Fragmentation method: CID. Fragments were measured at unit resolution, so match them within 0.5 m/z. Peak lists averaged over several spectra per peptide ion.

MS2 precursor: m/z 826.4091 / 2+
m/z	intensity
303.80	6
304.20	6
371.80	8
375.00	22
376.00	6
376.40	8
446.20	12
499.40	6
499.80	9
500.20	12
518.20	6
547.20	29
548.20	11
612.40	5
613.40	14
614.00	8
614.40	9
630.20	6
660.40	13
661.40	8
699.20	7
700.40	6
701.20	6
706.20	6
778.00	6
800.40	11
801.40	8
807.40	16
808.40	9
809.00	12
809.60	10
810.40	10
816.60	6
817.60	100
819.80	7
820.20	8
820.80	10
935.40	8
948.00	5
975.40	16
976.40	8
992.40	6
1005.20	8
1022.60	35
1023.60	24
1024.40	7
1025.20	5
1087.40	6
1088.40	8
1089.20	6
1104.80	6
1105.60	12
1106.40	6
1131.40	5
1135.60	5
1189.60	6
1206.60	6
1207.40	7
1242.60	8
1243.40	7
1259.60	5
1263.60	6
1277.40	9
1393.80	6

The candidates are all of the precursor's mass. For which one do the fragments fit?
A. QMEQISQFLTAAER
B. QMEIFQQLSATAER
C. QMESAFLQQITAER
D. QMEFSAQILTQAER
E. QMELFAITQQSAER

Answer: A
Matched fragment ions of the b and y series: 15 for A, 6 for B, 8 for C, 5 for D and 5 for E.

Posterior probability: 99%
Marked peaks: [(304.20, "y2"), (375.00, "y3"), (376.00, "y3 M+1"), (446.20, "y4"), (500.20, "b4-NH3"), (547.20, "y5"), (548.20, "y5 M+1"), (612.40, "b5-H2O"), (613.40, "b5-NH3"), (630.20, "b5"), (660.40, "y6"), (699.20, "b6-H2O"), (807.40, "y7"), (808.40, "y7 M+1"), (817.60, "p-H2O 2+"), (935.40, "y8"), (975.40, "b8-NH3"), (976.40, "b8-NH3 M+1"), (992.40, "b8"), (1022.60, "y9"), (1023.60, "y9 M+1"), (1087.40, "b9-H2O"), (1088.40, "b9-NH3"), (1105.60, "b9"), (1106.40, "b9 M+1"), (1135.60, "y10"), (1189.60, "b10-NH3"), (1206.60, "b10"), (1259.60, "b11-H2O"), (1263.60, "y11"), (1277.40, "b11")]